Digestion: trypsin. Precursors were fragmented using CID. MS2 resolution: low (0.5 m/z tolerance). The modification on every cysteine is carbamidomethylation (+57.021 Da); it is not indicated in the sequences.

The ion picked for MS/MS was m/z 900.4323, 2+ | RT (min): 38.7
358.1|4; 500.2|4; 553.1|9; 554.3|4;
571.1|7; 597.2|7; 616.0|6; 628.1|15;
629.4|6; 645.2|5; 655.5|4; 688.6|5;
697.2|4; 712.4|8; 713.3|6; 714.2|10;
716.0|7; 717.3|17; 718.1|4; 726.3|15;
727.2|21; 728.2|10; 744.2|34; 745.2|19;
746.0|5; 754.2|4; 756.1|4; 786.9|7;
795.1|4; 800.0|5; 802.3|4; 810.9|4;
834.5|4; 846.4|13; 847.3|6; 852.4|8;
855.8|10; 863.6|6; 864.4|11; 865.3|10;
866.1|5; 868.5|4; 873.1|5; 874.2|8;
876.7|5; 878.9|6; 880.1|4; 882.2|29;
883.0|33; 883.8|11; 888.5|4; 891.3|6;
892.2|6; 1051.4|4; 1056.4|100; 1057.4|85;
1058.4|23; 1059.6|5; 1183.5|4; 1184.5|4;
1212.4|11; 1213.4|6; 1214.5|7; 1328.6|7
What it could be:
#1 QMGEAAGVPIEPESQTR 90%
PTMs: none
Elemental formula: C74H122N22O28S
Labelled peaks: 500.2 -> b5-NH3+, 571.1 -> b6-NH3+, 628.1 -> b7-NH3+, 645.2 -> b7+, 717.3 -> y6+, 718.1 -> y6+ isotope, 726.3 -> b8-H2O+, 727.2 -> b8-NH3+, 728.2 -> b8-NH3+ isotope, 744.2 -> b8+, 745.2 -> b8+ isotope, 846.4 -> y7+, 847.3 -> y7+ isotope, 1056.4 -> y9+, 1057.4 -> y9+ isotope, 1212.4 -> y11+, 1213.4 -> y11+ isotope